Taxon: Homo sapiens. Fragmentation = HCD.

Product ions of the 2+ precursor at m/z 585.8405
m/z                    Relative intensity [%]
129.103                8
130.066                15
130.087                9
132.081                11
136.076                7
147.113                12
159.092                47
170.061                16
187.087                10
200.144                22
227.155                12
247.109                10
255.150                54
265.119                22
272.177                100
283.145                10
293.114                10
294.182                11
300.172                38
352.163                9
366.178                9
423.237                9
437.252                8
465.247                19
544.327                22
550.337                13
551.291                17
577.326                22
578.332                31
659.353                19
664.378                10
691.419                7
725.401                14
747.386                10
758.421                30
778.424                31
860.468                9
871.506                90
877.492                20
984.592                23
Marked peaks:
mz,ion
147.113,y1
294.182,y2
544.327,y4
659.353,y5
758.421,y6
871.506,y7
984.592,y8
300.172,b2
877.492,b7
129.103,y1-18
130.087,y1-17
272.177,a2
577.326,parent-17(2+)
352.163,internal-VDH
366.178,internal-DHL
465.247,internal-LVDH
159.092,W immonium
Best match: WLLVDHLFK
Estimated confidence: very strong
Modified residues: none
Molecular formula: C59H87N13O12
Precursor error: +5.7 ppm
Measured neutral mass: 1169.666 Da
Residues the ladder does not order: H6-L7